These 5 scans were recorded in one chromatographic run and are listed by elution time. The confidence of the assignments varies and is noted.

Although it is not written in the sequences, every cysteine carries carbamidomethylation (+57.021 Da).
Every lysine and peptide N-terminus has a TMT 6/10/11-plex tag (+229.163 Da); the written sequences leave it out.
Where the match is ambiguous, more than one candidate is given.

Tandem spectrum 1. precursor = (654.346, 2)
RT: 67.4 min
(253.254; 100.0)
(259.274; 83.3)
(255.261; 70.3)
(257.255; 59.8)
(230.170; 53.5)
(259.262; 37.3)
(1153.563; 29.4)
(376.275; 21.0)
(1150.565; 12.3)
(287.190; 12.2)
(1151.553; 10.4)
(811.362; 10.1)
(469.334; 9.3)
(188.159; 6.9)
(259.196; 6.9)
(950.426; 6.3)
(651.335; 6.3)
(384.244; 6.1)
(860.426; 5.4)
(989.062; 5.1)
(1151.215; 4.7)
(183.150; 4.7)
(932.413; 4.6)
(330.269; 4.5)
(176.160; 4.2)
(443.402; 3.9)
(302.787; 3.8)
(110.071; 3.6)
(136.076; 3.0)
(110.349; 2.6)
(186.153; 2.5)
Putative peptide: GPICCDK - fairly high, 85%; else none of these - very low, 15%
Fragment assignments: 230.170 (intact tag); 259.196 (a1); 287.190 (b1); 376.275 (y1); 384.244 (b2); 469.334 (a3); 651.335 (y3); 811.362 (y4); 932.413 (b6)

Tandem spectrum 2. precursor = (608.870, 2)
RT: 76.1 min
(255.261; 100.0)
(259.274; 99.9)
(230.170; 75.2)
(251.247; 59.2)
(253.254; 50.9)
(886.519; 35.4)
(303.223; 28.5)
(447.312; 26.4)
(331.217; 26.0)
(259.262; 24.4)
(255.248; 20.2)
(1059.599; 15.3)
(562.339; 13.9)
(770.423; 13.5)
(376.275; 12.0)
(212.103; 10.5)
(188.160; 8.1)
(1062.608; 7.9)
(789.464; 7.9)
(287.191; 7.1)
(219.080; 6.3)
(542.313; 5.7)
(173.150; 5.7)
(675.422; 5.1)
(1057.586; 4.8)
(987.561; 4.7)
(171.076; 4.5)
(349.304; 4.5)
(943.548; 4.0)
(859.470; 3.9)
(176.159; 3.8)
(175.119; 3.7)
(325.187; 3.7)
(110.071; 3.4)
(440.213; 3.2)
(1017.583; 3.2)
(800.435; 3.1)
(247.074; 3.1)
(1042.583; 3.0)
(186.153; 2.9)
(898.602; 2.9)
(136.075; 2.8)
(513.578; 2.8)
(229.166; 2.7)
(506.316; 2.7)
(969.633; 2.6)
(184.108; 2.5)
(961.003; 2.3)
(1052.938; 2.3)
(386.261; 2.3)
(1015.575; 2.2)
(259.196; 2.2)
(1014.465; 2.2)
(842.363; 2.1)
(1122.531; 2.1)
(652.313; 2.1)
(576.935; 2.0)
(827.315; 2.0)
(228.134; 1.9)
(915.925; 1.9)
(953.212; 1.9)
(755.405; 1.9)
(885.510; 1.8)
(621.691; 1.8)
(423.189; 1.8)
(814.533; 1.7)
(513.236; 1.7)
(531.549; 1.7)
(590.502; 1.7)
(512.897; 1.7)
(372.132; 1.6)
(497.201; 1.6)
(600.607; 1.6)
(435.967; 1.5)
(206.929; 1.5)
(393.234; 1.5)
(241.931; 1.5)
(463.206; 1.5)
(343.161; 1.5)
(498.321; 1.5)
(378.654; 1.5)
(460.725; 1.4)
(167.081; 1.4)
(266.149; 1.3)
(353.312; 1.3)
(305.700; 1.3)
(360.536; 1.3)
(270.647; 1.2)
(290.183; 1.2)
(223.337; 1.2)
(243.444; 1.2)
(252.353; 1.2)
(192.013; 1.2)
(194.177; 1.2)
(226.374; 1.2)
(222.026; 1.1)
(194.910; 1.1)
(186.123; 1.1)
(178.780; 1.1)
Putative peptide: TPNLDAK - fairly high, 85%; else none of these - very low, 15%
Fragment assignments: 230.170 (intact tag); 303.223 (a1); 325.187 (internal PNL); 331.217 (b1); 343.161 (internal NLD); 376.275 (y1); 440.213 (internal PNLD); 447.312 (y2); 542.313 (b3); 562.339 (y3); 675.422 (y4); 770.423 (b5); 789.464 (y5); 886.519 (y6)

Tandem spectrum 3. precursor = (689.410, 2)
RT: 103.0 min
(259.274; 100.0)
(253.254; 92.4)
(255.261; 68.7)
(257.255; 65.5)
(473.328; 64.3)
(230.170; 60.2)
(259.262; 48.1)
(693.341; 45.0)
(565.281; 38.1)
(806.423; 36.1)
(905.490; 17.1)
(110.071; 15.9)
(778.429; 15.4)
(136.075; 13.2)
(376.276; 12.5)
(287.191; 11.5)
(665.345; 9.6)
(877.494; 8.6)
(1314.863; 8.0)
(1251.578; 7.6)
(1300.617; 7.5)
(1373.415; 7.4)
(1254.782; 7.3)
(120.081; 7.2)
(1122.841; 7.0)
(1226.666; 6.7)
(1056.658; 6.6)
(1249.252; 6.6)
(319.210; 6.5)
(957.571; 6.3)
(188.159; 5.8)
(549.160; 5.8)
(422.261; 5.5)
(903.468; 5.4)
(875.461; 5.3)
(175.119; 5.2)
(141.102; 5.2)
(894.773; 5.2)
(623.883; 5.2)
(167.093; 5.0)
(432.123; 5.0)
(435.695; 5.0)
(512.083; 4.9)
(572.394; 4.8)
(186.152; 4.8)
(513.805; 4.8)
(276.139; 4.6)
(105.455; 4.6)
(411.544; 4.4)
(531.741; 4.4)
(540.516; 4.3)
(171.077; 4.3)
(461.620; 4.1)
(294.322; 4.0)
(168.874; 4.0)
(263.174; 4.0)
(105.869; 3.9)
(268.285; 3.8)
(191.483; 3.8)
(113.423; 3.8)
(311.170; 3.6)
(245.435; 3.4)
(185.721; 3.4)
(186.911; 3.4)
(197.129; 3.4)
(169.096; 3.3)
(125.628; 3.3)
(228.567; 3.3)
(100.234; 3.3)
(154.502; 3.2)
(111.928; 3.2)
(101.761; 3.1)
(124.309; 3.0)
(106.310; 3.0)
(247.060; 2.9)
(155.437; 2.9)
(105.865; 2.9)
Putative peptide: GYDQLVPK - medium, 80%; else none of these - very low, 20%
Fragment assignments: 136.075 (imm. Y); 230.170 (intact tag); 287.191 (b1); 376.276 (y1); 422.261 (a2); 473.328 (y2); 565.281 (b3); 572.394 (y3); 665.345 (a4); 693.341 (b4); 778.429 (a5); 806.423 (b5); 877.494 (a6); 905.490 (b6)

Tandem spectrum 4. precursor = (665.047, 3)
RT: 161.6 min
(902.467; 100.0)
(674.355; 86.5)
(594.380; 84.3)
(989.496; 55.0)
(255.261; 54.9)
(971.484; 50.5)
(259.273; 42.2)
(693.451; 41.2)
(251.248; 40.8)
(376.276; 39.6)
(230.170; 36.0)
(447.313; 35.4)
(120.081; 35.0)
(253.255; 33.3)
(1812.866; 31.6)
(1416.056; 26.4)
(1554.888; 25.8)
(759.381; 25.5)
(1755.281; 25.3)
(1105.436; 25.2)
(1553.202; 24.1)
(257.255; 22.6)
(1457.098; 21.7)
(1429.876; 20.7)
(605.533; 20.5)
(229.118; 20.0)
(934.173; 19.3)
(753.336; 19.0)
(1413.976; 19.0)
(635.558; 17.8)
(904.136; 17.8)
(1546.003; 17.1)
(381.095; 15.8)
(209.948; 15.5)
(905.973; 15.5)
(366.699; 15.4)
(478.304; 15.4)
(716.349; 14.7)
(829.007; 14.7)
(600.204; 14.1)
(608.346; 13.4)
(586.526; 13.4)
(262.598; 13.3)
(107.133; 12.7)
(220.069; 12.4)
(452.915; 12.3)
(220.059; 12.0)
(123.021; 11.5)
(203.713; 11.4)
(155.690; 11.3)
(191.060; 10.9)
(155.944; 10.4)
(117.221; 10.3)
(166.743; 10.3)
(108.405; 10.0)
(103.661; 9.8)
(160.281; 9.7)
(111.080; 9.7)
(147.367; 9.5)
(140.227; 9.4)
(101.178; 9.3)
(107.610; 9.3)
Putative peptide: no confident match

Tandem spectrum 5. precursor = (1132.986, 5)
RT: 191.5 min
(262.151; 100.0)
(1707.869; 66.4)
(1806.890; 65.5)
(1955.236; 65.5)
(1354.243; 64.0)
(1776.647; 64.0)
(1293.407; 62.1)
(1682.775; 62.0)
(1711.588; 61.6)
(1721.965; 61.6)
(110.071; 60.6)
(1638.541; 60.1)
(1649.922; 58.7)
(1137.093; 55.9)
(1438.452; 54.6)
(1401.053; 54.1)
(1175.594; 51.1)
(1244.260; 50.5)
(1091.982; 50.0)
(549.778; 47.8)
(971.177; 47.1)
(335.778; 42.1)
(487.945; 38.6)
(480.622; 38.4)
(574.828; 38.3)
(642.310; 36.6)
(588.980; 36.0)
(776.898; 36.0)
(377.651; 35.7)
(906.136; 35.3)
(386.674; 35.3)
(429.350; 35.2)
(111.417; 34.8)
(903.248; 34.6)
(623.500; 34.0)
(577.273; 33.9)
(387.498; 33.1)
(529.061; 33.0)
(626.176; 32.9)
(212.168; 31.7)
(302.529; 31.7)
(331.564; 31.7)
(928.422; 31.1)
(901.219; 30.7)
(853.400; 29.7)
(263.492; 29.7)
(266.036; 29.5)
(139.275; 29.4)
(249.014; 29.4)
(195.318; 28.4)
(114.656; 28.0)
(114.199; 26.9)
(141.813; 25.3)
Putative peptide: unknown

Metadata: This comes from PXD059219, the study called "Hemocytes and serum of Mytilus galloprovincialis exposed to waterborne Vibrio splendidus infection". The sample is from Mytilus galloprovincialis. The digestion used trypsin. Spectra were acquired on LTQ Orbitrap Elite.